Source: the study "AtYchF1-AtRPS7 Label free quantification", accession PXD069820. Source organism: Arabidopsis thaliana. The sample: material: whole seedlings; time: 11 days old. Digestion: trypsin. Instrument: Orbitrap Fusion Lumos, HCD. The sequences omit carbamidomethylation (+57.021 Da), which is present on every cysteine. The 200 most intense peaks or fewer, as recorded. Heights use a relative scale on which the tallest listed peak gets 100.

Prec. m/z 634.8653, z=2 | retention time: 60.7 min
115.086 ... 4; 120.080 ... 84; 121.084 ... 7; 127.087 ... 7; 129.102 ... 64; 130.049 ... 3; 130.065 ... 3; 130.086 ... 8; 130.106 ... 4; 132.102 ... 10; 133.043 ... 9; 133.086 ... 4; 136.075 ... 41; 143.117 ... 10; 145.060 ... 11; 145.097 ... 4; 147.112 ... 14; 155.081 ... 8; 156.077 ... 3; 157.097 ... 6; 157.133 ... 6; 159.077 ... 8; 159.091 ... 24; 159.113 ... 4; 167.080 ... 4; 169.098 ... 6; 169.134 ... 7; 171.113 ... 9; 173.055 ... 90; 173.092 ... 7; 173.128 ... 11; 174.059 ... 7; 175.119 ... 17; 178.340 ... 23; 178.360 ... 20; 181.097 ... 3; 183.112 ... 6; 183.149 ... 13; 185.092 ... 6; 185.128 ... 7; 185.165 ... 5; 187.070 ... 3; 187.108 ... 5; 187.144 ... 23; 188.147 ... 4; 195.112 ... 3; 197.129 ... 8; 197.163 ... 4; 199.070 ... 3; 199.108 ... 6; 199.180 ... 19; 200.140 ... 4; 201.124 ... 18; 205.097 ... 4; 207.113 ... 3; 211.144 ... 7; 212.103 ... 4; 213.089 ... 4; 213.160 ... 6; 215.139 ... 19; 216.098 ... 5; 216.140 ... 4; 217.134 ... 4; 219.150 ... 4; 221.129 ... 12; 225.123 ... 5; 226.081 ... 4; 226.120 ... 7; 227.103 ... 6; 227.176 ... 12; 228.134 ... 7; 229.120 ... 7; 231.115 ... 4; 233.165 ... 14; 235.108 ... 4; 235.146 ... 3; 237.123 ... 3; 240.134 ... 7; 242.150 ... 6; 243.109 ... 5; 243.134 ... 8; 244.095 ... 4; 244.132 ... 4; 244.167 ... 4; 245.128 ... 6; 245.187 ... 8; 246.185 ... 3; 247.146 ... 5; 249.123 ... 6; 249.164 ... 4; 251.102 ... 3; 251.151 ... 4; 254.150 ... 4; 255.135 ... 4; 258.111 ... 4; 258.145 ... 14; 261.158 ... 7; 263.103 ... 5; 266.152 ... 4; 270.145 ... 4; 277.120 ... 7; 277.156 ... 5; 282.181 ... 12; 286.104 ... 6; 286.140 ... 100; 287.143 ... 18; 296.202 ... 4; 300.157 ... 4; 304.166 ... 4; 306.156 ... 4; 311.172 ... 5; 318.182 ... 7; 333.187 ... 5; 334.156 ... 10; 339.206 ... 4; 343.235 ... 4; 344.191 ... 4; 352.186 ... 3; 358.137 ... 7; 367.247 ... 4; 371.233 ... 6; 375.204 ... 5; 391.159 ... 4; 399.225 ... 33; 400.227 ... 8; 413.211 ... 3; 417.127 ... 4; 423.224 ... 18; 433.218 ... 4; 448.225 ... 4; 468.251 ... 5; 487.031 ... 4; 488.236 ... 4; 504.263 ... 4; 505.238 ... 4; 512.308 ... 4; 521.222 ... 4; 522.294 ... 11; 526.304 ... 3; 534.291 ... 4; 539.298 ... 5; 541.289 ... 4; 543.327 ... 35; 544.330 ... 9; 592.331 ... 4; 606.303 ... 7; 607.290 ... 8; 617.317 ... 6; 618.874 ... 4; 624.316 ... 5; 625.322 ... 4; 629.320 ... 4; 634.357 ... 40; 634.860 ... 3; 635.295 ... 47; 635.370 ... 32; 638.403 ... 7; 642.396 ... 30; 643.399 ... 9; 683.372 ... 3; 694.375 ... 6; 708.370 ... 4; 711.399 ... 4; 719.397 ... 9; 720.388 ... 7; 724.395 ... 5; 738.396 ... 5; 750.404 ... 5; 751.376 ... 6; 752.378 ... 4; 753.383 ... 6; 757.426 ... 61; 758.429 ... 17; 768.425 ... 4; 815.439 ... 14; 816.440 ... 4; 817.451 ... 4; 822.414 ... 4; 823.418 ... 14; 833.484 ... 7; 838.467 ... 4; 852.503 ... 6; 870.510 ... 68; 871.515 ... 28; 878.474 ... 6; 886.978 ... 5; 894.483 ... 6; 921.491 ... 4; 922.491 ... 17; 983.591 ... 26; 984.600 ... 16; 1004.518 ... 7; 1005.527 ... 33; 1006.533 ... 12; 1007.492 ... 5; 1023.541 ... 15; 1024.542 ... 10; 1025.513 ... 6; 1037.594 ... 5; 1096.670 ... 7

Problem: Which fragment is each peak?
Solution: 175.119 -> y1, 333.187 -> y3, 543.327 -> y5, 642.396 -> y6, 757.426 -> y7, 870.510 -> y8, 983.591 -> y9, 1096.670 -> y10, 173.055 -> b1, 286.140 -> b2, 399.225 -> b3, 512.308 -> b4, 245.128 -> y2-NH3, 526.304 -> y5-NH3, 852.503 -> y8-H2O, 145.060 -> a1, 258.145 -> a2, 371.233 -> a3, 282.181 -> internal-PLA, 174.059 -> b1 13C, 287.143 -> b2 13C, 400.227 -> b3 13C, 544.330 -> y5 13C, 643.399 -> y6 13C, 758.429 -> y7 13C, 871.515 -> y8 13C, 984.600 -> y9 13C

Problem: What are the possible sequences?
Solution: [Carbamyl]-EIIIDVPLASR [90%]